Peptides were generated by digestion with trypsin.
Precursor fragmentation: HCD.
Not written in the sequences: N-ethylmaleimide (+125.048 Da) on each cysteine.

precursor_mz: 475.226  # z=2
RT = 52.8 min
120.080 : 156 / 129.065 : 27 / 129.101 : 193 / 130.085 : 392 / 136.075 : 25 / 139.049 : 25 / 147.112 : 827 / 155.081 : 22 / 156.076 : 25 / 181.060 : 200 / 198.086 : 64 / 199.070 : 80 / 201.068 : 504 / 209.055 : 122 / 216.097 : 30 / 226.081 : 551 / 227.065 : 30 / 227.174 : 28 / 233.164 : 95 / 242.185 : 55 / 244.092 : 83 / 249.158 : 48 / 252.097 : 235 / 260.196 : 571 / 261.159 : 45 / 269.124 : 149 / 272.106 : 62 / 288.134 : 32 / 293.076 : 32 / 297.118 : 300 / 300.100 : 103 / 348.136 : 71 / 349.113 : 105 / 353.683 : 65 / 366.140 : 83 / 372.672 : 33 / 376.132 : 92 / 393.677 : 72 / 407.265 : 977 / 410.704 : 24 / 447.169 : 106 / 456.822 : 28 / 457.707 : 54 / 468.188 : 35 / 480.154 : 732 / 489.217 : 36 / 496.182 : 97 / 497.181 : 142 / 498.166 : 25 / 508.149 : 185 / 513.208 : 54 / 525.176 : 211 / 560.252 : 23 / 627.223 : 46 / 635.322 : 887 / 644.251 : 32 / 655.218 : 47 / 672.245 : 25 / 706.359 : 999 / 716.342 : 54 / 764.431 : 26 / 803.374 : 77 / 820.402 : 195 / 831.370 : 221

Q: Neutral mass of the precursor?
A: 948.437 Da, calculated as (m/z − 1.00728) × 2.

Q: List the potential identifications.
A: ENACFLK (confident, 99%)

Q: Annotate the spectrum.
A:
| m/z | ion |
|---|---|
| 706.359 | y(5) |
| 407.265 | y(3) |
| 635.322 | y(4) |
| 147.112 | y(1) |
| 260.196 | y(2) |
| 226.081 | b(2)-H2O |
| 130.085 | y(1)-NH3 |
| 297.118 | b(3)-H2O |
| 525.176 | b(4)-H2O |
| 820.402 | y(6) |
| 129.101 | y(1)-H2O |
| 120.080 | immonium F |
| 447.169 | internal ACF |
| 300.100 | internal AC |
| 233.164 | internal FL-CO |
| 376.132 | internal CF |
| 244.092 | b(2) |
| 803.374 | y(6)-NH3 |
| 348.136 | internal CF-CO |
| 353.683 | y(5)++ |
| 272.106 | internal AC-CO |
| 242.185 | y(2)-H2O |
| 261.159 | internal FL |
| 489.217 | internal CFL |
| 216.097 | a(2) |
| 227.065 | b(2)-NH3 |
| 672.245 | b(5)-H2O |
| 410.704 | y(6)++ |
| 560.252 | internal ACFL |